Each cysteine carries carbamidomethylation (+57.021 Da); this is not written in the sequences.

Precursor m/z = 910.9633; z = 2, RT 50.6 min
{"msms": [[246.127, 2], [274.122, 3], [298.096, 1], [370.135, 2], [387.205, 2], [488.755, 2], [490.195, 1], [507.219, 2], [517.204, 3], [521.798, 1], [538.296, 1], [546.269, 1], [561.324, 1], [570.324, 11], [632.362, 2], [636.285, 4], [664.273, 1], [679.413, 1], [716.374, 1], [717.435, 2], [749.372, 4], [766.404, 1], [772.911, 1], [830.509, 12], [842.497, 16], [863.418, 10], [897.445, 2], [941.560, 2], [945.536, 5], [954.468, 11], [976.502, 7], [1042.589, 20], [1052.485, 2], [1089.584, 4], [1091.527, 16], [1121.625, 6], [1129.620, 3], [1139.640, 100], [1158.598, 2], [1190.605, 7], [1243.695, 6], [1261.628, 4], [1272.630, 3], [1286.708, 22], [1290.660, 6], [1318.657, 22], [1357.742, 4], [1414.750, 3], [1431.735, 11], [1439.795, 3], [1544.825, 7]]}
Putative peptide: FSN[Deamidated]GGAFPPDLSLITGAR - likely
Observed mass: 1819.912 Da
Annotation: 830.51 is y_8; 945.54 is y_9 +D; 1042.59 is y_10 +P; 521.80 is y_10 2+; 1139.64 is y_11 +P; 570.32 is y_11 2+; 1286.71 is y_12 +F; 1357.74 is y_13 +A; 1121.63 is y_11-H2O; 561.32 is y_11-H2O 2+; 517.20 is b_6-H2O; 664.27 is b_7-H2O

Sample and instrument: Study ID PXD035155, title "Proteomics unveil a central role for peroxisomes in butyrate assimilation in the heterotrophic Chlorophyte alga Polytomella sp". Source organism: Polytomella sp. SAG 198.80. Conditions of this sample: strain: SAG 198.80; material: cells; medium: HAP medium with acetate (1 gC/L); time: exponential growth phase. Digestion of the proteins employed trypsin. Which instrument? Q Exactive HF.